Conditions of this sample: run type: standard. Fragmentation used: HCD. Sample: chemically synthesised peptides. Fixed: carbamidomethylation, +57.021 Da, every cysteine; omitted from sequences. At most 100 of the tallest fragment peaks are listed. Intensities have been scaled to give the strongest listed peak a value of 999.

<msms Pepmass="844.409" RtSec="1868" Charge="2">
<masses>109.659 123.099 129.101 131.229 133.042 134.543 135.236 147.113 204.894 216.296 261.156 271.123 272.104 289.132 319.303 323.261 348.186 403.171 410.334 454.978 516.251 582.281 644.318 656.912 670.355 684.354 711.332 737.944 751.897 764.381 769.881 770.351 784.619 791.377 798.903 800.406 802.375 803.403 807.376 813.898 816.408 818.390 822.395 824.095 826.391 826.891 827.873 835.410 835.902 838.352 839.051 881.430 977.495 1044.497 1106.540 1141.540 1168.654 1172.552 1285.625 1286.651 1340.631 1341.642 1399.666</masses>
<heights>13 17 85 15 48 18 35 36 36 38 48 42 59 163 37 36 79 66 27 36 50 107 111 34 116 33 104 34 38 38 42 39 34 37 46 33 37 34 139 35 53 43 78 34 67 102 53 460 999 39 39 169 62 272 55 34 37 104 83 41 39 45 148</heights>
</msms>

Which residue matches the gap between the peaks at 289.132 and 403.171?
The residue matching the gap of 114.039 is asparagine (N), residue mass 114.043.

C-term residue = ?
The residue is lysine (K).

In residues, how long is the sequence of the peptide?
Number of residues: 14.

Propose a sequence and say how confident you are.
CKNLQYGIESFSNK
Est. probability: 0.99

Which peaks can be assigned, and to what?
129.10 y1-H2O; 133.04 a1; 147.11 y1; 261.16 y2; 271.12 b2-H2O; 272.10 b2-NH3; 289.13 b2; 348.19 y3; 403.17 b3; 516.25 b4; 582.28 y5; 644.32 b5; 711.33 y6; 764.38 y13++; 807.38 b6; 835.41 precursor-H2O++; 835.90 precursor-NH3++; 881.43 y8; 977.50 b8; 1044.50 y9; 1106.54 b9; 1172.55 y10; 1285.63 y11; 1340.63 b11; 1341.64 b11 13C; 1399.67 y12

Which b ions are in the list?
b2, b3, b4, b5, b6, b8, b9 and b11.